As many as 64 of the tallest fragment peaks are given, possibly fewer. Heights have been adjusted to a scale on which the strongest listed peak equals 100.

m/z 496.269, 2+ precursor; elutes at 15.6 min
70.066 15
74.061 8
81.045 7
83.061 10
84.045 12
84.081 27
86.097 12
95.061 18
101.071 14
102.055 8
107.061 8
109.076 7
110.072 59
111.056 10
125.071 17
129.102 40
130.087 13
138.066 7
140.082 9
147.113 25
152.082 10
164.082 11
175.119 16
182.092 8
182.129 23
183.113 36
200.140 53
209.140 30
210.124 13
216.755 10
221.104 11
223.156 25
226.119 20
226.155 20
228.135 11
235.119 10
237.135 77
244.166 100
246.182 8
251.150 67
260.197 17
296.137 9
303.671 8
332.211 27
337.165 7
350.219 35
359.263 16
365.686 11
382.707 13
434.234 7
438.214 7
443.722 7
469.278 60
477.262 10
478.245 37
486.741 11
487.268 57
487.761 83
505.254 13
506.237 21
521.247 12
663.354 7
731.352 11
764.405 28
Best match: QVTGHPQPK
Conf.: very strong
Could also be: none close
PTMs: none | Chemical formula: C43H70N14O13 | Calculated monoisotopic mass: 990.5247 Da | Share of listed intensity explained: 54% | Backbone bonds with an ion: 6 of 8 | Species: Mus musculus | Observed mass: 990.523 Da | Residues the ladder does not order: Q1-V2, P6-Q7
Ion assignments:
Imm-P	70.066
Imm-T	74.061
Imm-Q-NH3	84.045
Imm-K-NH3	84.081
a1	101.071
Imm-H	110.072
y1-H2O	129.102
y1-NH3	130.087
y1	147.113
a2	200.140
b2-H2O	210.124
internal PQ	226.119
y2-H2O	226.155
b2	228.135
internal HP	235.119
y2	244.166
internal TGH	296.137
y5 2+	303.671
b7-H2O 2+	365.686
y7 2+	382.707
y4	469.278
prec-H2O 2+	487.268
prec-NH3 2+	487.761
b5-H2O	505.254
b5-NH3	506.237
y6	663.354
b7-NH3	731.352
y7	764.405

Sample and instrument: Species: Mus musculus. Sample conditions: strain: C57BL/6; material: jejunum enterocytes. Protease: trypsin. Ion dissociation was performed by HCD.